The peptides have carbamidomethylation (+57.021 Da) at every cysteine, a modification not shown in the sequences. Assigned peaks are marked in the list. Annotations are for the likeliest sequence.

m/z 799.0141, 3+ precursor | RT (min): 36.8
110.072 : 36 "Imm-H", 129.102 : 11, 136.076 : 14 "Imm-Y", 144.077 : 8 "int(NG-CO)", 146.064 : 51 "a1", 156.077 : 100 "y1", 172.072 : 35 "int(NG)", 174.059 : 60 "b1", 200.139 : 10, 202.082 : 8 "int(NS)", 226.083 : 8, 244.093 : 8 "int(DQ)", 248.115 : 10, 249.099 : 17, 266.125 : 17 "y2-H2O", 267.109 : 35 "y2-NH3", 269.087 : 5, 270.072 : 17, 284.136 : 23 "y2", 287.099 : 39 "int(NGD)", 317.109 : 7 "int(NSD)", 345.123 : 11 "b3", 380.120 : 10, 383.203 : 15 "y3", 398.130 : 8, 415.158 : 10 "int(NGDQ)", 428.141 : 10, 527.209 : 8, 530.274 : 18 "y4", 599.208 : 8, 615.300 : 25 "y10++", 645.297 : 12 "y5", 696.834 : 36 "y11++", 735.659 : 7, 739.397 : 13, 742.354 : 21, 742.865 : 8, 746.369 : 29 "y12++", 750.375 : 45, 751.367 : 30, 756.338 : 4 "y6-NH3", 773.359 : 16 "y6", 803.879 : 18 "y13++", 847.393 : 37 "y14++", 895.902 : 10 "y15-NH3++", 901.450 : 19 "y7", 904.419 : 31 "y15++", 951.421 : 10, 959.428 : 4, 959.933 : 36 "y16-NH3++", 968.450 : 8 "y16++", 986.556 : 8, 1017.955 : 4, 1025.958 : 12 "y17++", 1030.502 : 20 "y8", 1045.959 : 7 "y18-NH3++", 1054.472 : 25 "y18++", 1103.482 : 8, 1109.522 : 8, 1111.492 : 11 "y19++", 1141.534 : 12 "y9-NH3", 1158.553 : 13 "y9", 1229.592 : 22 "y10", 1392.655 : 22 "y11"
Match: (+42.01)-MNGDQNSDVYAQEKQDFVQH (prob. 99%)
Mods: acetylation on the N-terminus; Theoretical neutral mass: 2394.0183 Da; Error: +0.9 ppm; Matched intensity: 76%; Backbone bonds with an ion: 19 of 19; Precursor neutral mass: 2394.020 Da; Order not fixed by the main ion series: none

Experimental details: The sample under study is from Homo sapiens. Fragmentation technique: HCD.